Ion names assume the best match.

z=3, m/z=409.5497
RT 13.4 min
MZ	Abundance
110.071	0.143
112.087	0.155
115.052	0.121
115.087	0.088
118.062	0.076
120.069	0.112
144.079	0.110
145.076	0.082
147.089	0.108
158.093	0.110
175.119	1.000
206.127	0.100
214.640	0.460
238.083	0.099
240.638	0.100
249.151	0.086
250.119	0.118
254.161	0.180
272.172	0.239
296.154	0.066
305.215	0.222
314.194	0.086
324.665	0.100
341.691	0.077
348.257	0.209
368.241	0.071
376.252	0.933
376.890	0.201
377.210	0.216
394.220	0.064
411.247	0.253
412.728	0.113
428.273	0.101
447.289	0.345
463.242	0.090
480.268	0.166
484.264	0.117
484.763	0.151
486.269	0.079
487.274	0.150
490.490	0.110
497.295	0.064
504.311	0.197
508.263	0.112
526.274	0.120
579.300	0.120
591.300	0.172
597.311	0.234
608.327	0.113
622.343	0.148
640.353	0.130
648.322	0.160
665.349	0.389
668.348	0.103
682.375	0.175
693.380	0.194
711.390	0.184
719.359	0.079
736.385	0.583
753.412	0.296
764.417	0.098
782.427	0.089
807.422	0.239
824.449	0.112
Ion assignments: imm R-NH3 112.087, y(1)-NH3 158.093, y(1) 175.119, y(3)-NH3²⁺ 206.127, y(3)²⁺ 214.640, y(4)-H3PO4²⁺ 249.151, internal-PR 254.161, whole tag 305.215, y(2)-NH3 314.194, y(6)-H3PO4²⁺ 341.691, a(1) 348.257, b(1) 376.252, precursor-H3PO4³⁺ 376.890, y(7)-H3PO4²⁺ 377.210, y(3)-NH3 411.247, y(3) 428.273, b(2) 447.289, y(4)-H3PO4 497.295, b(3) 504.311, y(6)-H3PO4 682.375, y(7)-H3PO4 753.412
Best match: [+304.2071]-AAGQS[+79.9663]PRR (confidence 0.99)
Mods: a TMTpro tag on the N-terminus and phosphorylation on S5; Formula: C41[13C]7H85N16[15N]2O17P; Precursor error: +1.6 ppm; Matched intensity: 47%; Backbone bonds with an ion: 5 of 7; Source protein: Tubulin-folding cofactor B (TBCB, Q99426); Position in protein: 169-176; Neutral mass: 1225.627 Da; Order not shown by the fragments: Q4-S5, P6-R7

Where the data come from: Organism: Homo sapiens. Recorded for this sample: material: cortical organoids. Proteolytic enzyme: trypsin. Acquisition details: instrument Orbitrap Fusion Lumos, fragmentation HCD.